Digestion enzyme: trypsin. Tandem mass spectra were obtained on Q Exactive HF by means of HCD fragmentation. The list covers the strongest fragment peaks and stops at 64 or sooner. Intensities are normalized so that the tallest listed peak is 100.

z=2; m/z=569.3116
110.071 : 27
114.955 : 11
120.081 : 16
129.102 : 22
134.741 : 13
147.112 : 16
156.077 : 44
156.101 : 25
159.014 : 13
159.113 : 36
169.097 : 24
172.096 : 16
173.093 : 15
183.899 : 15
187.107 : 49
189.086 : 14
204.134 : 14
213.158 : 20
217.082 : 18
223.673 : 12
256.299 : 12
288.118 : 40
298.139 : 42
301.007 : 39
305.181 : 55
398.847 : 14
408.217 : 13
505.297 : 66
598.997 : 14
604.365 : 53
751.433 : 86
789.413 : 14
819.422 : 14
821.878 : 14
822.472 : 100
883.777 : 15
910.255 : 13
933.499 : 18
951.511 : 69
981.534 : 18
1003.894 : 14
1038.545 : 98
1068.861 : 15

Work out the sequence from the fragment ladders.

Precursor m/z 569.3116 at 2+ works out to 1136.609 Da neutral mass.

y-ion ladder, read starting at the C-terminus, from H2O plus a proton (19.018):
y1 147.112: +128.094 = K
y2 204.134: +57.022 = G
y3 305.181: +101.047 = T
y 505.297: +200.116 = a gap that fits L/I + S, or T + V (order open)
y 604.365: +99.068 = V
y 751.433: +147.068 = F
y 822.472: +71.039 = A
y 951.511: +129.039 = E
y 1038.545: +87.034 = S
Mass difference, last y ion to MH+: 99.07 = V

Combined: VSEAFV[gap 200.116]TGK. These steps give only the mass of each gap.

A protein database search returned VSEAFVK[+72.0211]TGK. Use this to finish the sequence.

K[+72.0211] accounts for the 200.116 gap (calc. 200.116).
Peptide mass: 1136.608 Da (calculated).

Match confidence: 90%
Peak assignments: 120.081 is immonium F, 129.102 is y1-H2O, 147.112 is y1, 159.113 is a2, 169.097 is b2-H2O, 187.107 is b2, 189.086 is SE-CO internal, 204.134 is y2, 217.082 is SE internal, 288.118 is SEA internal, 298.139 is b3-H2O, 305.181 is y3, 408.217 is b7-H2O 2+, 505.297 is y4, 604.365 is y5, 751.433 is y6, 822.472 is y7, 933.499 is y8-H2O, 951.511 is y8, 1038.545 is y9